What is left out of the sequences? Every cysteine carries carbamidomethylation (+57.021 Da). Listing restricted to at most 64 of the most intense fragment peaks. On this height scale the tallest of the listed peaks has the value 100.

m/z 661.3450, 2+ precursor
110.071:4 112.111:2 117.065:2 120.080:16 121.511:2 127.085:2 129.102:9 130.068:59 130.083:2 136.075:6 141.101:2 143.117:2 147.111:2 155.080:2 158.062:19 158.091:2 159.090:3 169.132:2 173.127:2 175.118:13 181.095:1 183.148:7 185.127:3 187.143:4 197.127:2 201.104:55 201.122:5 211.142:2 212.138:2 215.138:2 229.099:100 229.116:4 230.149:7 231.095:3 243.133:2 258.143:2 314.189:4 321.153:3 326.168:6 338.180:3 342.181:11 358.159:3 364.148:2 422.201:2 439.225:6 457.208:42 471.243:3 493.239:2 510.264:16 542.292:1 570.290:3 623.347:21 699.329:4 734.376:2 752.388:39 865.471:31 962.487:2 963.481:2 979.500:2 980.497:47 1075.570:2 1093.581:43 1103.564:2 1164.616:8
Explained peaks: a1 (130.068) | Imm-Y (136.075) | b1 (158.062) | y1-NH3 (158.091) | y1 (175.118) | int(AL) (185.127) | a2 (201.104) | int(LD-CO) (201.122) | int(IE-CO) (215.138) | b2 (229.099) | int(LD) (229.116) | int(IE) (243.133) | a3 (314.189) | y2-NH3 (321.153) | y2 (338.180) | b3 (342.181) | int(DIE) (358.159) | y3-NH3 (422.201) | y3 (439.225) | b4 (457.208) | int(LDIE) (471.243) | y4-NH3 (493.239) | y4 (510.264) | b5 (570.290) | y5 (623.347) | b6 (699.329) | y6-H2O (734.376) | y6 (752.388) | y7 (865.471) | y8-H2O (962.487) | y8 (980.497) | y9-H2O (1075.570) | y9 (1093.581) | y10 (1164.616)
Leading candidate: (+26.02)-MALDIEIATYR [good]
Modified residues: an acetaldehyde adduct on the N-terminus
Calculated monoisotopic mass: 1320.6748 Da
Matched intensity: 85%
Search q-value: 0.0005
Precursor neutral mass: 1320.675 Da

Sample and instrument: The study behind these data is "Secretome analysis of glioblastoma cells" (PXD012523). Source species: Homo sapiens. Sample conditions: strain: LN308 glioblastoma cell line; material: conditioned medium (secretome); medium: serum-free DMEM; extract: ethanol-precipitated proteins, tryptic digest. Proteolysis: trypsin. Instrument: Q Exactive (fragmentation by HCD).